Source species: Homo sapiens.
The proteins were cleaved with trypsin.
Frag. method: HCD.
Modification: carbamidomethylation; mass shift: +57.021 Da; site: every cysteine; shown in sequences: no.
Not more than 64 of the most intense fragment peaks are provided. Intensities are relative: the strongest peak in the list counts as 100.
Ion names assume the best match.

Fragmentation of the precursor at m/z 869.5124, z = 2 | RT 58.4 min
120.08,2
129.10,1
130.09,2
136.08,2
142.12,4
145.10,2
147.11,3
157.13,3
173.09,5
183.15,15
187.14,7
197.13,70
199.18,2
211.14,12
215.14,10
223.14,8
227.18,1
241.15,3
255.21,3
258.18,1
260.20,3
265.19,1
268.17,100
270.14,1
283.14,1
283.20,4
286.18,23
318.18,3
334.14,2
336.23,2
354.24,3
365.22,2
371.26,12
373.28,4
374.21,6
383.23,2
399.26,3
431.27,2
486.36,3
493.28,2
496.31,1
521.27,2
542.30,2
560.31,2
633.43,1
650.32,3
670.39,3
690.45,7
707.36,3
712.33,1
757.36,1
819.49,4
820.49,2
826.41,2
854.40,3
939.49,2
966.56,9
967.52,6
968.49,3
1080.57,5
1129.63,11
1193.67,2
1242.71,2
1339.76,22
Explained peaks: 147.11 = y1 | 260.20 = y2 | 373.28 = y3 | 486.36 = y4 | 633.43 = y5 | 690.45 = y6 | 819.49 = y7 | 966.56 = y8 | 1129.63 = y9 | 1242.71 = y10 | 1339.76 = y11 | 670.39 = y11^2 | 215.14 = b2 | 286.18 = b3 | 399.26 = b4 | 496.31 = b5 | 129.10 = y1-18 | 130.09 = y1-17 | 197.13 = b2-18 | 268.17 = b3-18 | 187.14 = a2 | 258.18 = a3 | 371.26 = a4 | 145.10 = internal-TA-28 | 173.09 = internal-TA | 183.15 = internal-LP-28 | 199.18 = internal-LL-28 | 211.14 = internal-LP | 227.18 = internal-LL | 318.18 = internal-GFL | 334.14 = internal-FEG | 374.21 = internal-PLY | 383.23 = internal-TALP | 431.27 = internal-GFLL | 521.27 = internal-PLYF | 650.32 = internal-PLYFE | 120.08 = imm. F | 136.08 = imm. Y
Putative peptide: ITALPLYFEGFLLIK [0.99]
Calculated mass: 1737.0117 Da
Error: -0.8 ppm
Explained intensity: 84%
Species: Homo sapiens
Residues the ladder does not order: I1-T2